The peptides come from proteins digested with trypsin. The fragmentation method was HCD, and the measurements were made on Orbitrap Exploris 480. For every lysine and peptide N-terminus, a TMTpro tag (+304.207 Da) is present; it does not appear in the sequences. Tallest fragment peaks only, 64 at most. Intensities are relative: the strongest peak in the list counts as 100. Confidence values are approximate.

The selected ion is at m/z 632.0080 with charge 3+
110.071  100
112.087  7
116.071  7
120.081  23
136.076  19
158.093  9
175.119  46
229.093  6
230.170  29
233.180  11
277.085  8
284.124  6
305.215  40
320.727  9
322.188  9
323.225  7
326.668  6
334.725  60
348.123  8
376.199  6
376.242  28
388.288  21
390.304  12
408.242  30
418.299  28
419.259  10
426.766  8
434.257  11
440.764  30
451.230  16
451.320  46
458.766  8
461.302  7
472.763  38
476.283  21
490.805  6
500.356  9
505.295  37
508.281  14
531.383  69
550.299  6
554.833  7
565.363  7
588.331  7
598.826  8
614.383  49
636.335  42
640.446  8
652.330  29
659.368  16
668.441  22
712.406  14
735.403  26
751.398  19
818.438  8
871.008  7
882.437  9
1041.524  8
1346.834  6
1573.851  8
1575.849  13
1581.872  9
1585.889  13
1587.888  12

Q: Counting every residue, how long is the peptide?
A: Its length is 11 residues.

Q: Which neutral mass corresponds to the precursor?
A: Mass (neutral) 1893.002 Da, computed as (m/z − 1.00728) × 3.

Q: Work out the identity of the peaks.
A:
mz,ion
136.076,Y immonium
305.215,intact tag
434.257,b1
451.320,y1
505.295,b2
588.331,b3-CH4SO
614.383,y2
652.330,b3
751.398,b4
818.438,b5-CH4SO
882.437,b5

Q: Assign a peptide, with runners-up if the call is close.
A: {"EAM(ox)VMANNVYK": 0.85, "EAMVM(ox)ANNVYK": 0.10}

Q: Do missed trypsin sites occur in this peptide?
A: None were missed.

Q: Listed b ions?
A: b1, b2, b3, b4 and b5.

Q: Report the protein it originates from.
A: Anaphase-promoting complex subunit 7 (ANAPC7, Q9UJX3), residues 391 to 401.